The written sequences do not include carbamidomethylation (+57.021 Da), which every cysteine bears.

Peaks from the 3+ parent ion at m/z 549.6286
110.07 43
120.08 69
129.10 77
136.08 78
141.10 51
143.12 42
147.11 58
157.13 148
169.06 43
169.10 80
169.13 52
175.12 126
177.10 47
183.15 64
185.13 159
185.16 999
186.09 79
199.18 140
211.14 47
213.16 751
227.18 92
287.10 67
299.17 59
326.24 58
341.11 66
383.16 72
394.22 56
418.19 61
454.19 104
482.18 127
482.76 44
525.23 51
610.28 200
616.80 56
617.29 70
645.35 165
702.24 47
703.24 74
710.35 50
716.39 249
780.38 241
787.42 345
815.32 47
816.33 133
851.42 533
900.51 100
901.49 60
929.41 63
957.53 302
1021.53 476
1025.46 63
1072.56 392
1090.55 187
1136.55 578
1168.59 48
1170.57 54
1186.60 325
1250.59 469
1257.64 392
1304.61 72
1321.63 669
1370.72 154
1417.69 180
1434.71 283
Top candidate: VLIANN(+0.98)GIAAVKCM(+15.99)R
Estimated probability: 0.80
Could also be: VLIANNGIAAVKCM(+15.99)R selected as M+1 (0.05)
Either deamidation, or the instrument picked a heavier isotope.
Neutral mass: 1645.864 Da
Explained peaks for the leading candidate: 175.12 y1, 482.18 y3, 610.28 y4, 780.38 y6, 851.42 y7, 482.76 y8^2, 1021.53 y9, 1136.55 y10, 1250.59 y11, 1321.63 y12, 1434.71 y13, 213.16 b2, 326.24 b3, 418.19 y3-64, 645.35 y5-64, 716.39 y6-64, 787.42 y7-64, 900.51 y8-64, 957.53 y9-64, 1072.56 y10-64, 1186.60 y11-64, 617.29 y11-17^2, 1257.64 y12-64, 1304.61 y12-17, 1370.72 y13-64, 1417.69 y13-17, 185.16 a2, 157.13 internal-IA-28, 185.13 internal-IA, 186.09 internal-AN, 199.18 internal-LI-28, 227.18 internal-LI, 287.10 internal-NN(+0.98)G, 299.17 internal-IAN

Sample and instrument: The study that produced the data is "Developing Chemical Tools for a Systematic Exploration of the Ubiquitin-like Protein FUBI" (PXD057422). The sample comes from Homo sapiens. Recorded for this sample: strain: HEK293T; material: cell lysate pulldown; extract: neutravidin affinity pulldown. The digestion used trypsin. Mass spectrometer used: Orbitrap Exploris 480. Fragment peaks have been charge-reduced to 1+ wherever their charge could be determined.